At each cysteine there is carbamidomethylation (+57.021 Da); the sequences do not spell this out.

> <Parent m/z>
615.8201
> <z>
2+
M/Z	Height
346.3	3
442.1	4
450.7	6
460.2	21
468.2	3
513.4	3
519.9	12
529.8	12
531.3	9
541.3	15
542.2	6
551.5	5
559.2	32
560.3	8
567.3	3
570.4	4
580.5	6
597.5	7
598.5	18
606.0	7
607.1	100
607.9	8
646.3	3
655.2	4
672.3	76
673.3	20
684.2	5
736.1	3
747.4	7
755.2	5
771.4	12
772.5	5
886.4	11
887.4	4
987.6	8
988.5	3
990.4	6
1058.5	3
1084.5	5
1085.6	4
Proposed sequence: ATATDVPTQAQK
Match confidence: secure
Molecular formula: C51H87N15O20; Theoretical neutral mass: 1229.6252 Da; Explained intensity: 77%; Backbone bonds with an ion: 7 of 11; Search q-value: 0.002; Protein: Glyceraldehyde-3-phosphate dehydrogenase (KP509_13G026600, A0A8T2TGG8); Location: 79-90; Termini: one end was not made by the enzyme; Order not fixed by the main ion series: A1-T2, P7-Q9, A10-Q11
Fragment assignments:
| m/z | ion |
|---|---|
| 346.3 | y3 |
| 442.1 | b5-18 |
| 460.2 | b5 |
| 529.8 | y10^2+ |
| 531.3 | a6 |
| 541.3 | b6-18 |
| 542.2 | b6-18 iso1 |
| 559.2 | b6 |
| 560.3 | b6 iso1 |
| 607.1 | precursor-18^2+ |
| 655.2 | y6-17 |
| 672.3 | y6 |
| 673.3 | y6 iso1 |
| 771.4 | y7 |
| 772.5 | y7 iso1 |
| 886.4 | y8 |
| 887.4 | y8 iso1 |
| 987.6 | y9 |
| 988.5 | y9 iso1 |
| 1058.5 | y10 |
| 1084.5 | b11 |
| 1085.6 | b11 iso1 |

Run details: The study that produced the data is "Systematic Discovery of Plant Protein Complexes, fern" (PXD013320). This one is from Ceratopteris richardii. The sample: run type: fraction series; material: frond extract; extract: native extract, size exclusion chromatography. Protease used: trypsin. The instrument in this experiment was Orbitrap Fusion. Fragments were measured at unit resolution, so match them within 0.5 m/z.